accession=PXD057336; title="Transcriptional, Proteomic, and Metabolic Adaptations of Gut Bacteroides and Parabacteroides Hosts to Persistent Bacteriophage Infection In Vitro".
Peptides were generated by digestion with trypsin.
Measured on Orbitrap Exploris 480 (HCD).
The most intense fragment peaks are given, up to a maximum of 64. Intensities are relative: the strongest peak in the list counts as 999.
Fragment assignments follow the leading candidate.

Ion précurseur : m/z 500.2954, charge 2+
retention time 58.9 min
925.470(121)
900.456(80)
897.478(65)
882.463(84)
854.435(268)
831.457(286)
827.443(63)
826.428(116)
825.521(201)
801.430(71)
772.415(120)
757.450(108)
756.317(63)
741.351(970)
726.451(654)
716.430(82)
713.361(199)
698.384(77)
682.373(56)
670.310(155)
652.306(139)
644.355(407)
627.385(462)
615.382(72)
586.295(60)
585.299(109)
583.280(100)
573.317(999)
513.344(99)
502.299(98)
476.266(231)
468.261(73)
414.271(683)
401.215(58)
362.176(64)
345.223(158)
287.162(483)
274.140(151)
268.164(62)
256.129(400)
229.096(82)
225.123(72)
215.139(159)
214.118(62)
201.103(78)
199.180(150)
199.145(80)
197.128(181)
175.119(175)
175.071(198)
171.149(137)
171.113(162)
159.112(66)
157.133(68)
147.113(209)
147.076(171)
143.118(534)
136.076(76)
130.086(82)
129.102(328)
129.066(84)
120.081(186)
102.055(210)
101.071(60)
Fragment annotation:
147.113,y1 +K
414.271,y4 +PGL
513.344,y5 +V
627.385,y6 +N
726.451,y7 +V
825.521,y8 +V
175.071,b2 +SS
274.140,b3 +V
129.102,y1-H2O
130.086,y1-NH3
256.129,b3-H2O
147.076,a2
268.164,int. PGL
Interpretation: SSVVNVPGLK, near certain
Calculated mass: 998.5760 Da; Precursor error: +0.2 ppm; Explained intensity: 30%; Stretches of unproven order: P7-L9
Probably mixed in: VRPDDSAIAPMIGR [z=3] - y1 175.119, y3 345.223, y4 476.266, y5 573.317, b5 583.280, y6 644.355, b7 741.351, b8 854.435, b9 925.470